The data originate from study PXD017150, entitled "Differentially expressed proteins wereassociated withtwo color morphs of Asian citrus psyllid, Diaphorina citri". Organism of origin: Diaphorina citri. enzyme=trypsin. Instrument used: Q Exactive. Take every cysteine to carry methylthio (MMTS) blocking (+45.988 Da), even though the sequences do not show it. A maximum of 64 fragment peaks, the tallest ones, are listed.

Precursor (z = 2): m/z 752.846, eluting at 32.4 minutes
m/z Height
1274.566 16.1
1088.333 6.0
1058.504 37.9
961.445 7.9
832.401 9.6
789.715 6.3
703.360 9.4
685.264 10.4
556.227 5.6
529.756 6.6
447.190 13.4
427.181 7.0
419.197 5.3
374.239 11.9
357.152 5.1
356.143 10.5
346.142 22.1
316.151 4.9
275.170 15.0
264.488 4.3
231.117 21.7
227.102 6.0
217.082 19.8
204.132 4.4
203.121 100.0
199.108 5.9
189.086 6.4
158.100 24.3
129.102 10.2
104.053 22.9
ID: MVDTPEEAEEVAGK
Certainty: confident, 99%
Formula: C62H101N15O26S | Calculated mass: 1503.6763 Da | Share of listed intensity explained: 89% | Bonds covered: 9 of 13 | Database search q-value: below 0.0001 | Protein: Succinate--CoA ligase [ADP-forming] subunit beta, mitochondrial (LOC103507361, A0A1S3CXT8) | Organism: Diaphorina citri
Peak identities:
104.053,M immonium
129.102,y1-H2O
189.086,int(DT-CO)
199.108,int(TP)
203.121,a2
204.132,y2
217.082,int(DT)
227.102,int(PE)
231.117,b2
275.170,y3
316.151,int(VDT)
346.142,b3
356.143,int(PEE)
374.239,y4
419.197,a4
427.181,int(PEEA)
447.190,b4
529.756,y10²⁺
556.227,int(PEEAE)
685.264,int(PEEAEE)
703.360,y7
832.401,y8
961.445,y9
1058.504,y10
1274.566,y12